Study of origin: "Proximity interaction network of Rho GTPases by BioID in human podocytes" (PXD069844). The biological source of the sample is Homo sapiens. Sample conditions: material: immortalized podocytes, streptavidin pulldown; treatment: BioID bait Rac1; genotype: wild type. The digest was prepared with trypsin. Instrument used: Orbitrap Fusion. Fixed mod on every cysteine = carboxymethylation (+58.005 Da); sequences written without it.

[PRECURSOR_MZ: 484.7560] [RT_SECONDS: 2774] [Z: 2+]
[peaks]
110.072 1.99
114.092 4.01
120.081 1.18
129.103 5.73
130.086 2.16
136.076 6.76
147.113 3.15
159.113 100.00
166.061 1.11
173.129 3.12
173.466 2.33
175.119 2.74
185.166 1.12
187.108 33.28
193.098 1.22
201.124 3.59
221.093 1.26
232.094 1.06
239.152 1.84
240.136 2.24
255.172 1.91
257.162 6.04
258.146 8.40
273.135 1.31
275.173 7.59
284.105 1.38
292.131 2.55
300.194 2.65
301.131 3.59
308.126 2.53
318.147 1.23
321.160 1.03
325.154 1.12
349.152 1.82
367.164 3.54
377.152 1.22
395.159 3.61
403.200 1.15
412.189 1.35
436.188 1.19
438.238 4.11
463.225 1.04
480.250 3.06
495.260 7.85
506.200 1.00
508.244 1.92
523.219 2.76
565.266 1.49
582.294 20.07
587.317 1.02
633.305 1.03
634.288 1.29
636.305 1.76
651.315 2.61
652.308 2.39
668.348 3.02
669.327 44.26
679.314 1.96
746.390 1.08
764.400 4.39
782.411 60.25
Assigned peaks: {"129.103": "y1-H2O", "130.086": "y1-NH3", "136.076": "Y immonium", "147.113": "y1", "159.113": "a2", "173.129": "internal-LS-CO", "187.108": "b2", "193.098": "internal-GY-CO", "201.124": "internal-LS", "221.093": "internal-GY", "232.094": "internal-SSG", "257.162": "y2-H2O", "258.146": "y2-NH3", "275.173": "y2", "292.131": "internal-YQ", "300.194": "b3", "308.126": "internal-SGY", "349.152": "internal-GYQ", "395.159": "internal-SSGY", "436.188": "internal-SGYQ", "438.238": "y3", "495.260": "y4", "565.266": "y5-NH3", "582.294": "y5", "651.315": "y6-H2O", "669.327": "y6", "764.400": "y7-H2O", "782.411": "y7"}
Best match: SVLSSGYQK
Assignment confidence: high, 99%
Also possible: n/a
Chemical formula: C42H69N11O15
Calculated monoisotopic mass: 967.4975 Da
Intensity explained: 85%
Cleavages seen: 7 of 8
From protein: Torsin-1A-interacting protein 1 (TOR1AIP1, Q5JTV8)
Neutral mass: 967.497 Da
Stretches of unproven order: S1-V2